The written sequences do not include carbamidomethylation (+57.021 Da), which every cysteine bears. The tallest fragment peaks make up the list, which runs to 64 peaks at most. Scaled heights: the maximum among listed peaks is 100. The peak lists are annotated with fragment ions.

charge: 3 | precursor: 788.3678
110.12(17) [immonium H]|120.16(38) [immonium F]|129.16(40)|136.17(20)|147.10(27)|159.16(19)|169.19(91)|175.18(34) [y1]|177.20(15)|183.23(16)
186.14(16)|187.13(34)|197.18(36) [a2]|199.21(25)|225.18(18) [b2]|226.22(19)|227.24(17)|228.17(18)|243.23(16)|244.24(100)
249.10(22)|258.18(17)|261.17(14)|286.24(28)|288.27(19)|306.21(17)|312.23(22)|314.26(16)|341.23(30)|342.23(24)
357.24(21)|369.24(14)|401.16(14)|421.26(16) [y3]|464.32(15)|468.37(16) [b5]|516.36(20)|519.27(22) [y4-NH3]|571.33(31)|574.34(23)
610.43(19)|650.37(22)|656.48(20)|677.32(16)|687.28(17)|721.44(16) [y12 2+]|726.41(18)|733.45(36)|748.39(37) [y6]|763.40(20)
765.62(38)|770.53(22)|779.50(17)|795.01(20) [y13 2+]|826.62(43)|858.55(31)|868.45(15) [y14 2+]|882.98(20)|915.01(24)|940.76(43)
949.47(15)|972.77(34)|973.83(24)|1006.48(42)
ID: [Gln->pyro-Glu]-QLGADCM[Oxidation]FLDISHKPDDFVR
Confidence: 90%
Modifications: cyclisation to pyroglutamate on the N-terminus and oxidation on M7
Molecular formula: C103H155N27O33S2
Precursor error: +4.0 ppm
Order not shown by the fragments: Q1-L2, G3-D5, L9-K14, P15-D17, F18-V19

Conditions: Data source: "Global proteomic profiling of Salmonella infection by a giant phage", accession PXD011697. Sample: Salmonella phage SPN3US. Cells pelleted, boiled in SDS buffer, separated on 12% SDS-PAGE, each lane cut into six slices, reduced (TCEP), alkylated (iodoacetamide), trypsin digested in gel; HPLC-ESI-MS/MS on Orbitrap Fusion Lumos. Conditions of this sample: material: cells; medium: M9CA medium with glucose. Protein cleavage by trypsin. Recorded on Orbitrap Fusion Lumos. Expect fragment mass errors of up to 0.5 m/z.